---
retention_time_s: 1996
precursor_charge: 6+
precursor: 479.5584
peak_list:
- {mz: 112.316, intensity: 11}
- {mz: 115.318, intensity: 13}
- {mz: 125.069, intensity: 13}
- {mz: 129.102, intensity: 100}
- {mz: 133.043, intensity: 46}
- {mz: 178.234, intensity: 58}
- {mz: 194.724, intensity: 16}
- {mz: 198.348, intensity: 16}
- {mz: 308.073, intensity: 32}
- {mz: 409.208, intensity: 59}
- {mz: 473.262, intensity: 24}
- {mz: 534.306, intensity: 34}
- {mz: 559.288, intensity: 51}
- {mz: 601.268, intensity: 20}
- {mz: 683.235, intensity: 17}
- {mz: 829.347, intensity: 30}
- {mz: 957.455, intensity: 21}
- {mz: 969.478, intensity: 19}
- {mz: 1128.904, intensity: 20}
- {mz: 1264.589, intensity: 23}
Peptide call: IKDAMIC[Carbamidomethyl]AGASGVSSC[Carbamidomethyl]M[Oxidation]GDSGGPLVC[Carbamidomethyl]KK (prob. 0.45) or IKDAM[Oxidation]IC[Carbamidomethyl]AGASGVSSC[Carbamidomethyl]MGDSGGPLVC[Carbamidomethyl]KK (prob. 0.10)
The peaks do not settle the modification site.
Measured neutral mass: 2871.307 Da
Annotation (best match): {"y1-H2O": 129.102, "imm C(cam)": 133.043, "y9²⁺": 473.262, "y4": 534.306, "b5": 559.288, "y12": 1264.589}

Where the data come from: Recorded for this sample: material: chymotrypsinogen protein. Peptides were generated by digestion with trypsin. Spectra were acquired by HCD fragmentation.